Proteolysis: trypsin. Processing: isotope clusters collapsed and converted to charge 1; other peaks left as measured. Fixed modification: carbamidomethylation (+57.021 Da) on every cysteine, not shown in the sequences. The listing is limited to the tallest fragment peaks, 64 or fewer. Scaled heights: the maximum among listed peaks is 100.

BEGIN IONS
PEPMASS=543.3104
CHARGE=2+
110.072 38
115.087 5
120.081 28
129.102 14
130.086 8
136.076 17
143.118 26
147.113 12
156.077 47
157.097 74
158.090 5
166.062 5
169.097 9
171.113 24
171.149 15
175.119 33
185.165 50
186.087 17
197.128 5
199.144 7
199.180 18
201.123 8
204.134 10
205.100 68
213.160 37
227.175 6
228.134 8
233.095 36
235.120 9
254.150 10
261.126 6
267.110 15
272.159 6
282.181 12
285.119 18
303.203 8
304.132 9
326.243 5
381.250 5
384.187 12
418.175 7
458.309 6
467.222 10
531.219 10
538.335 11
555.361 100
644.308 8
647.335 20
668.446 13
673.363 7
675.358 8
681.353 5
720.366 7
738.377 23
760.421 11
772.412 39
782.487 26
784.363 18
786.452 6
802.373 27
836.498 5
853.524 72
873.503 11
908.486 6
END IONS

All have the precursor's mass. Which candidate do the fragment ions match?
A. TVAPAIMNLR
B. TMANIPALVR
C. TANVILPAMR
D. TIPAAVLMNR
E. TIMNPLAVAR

Select B (TMANIPALVR).

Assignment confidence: 0.99
Annotated peaks: y1-NH3 (158.090) | y1 (175.119) | a2 (205.100) | b2 (233.095) | IPA internal (282.181) | b3 (304.132) | PALV internal (381.250) | b4 (418.175) | y4 (458.309) | y5-NH3 (538.335) | y5 (555.361) | y6 (668.446) | y7 (782.487) | y8-NH3 (836.498) | y8 (853.524)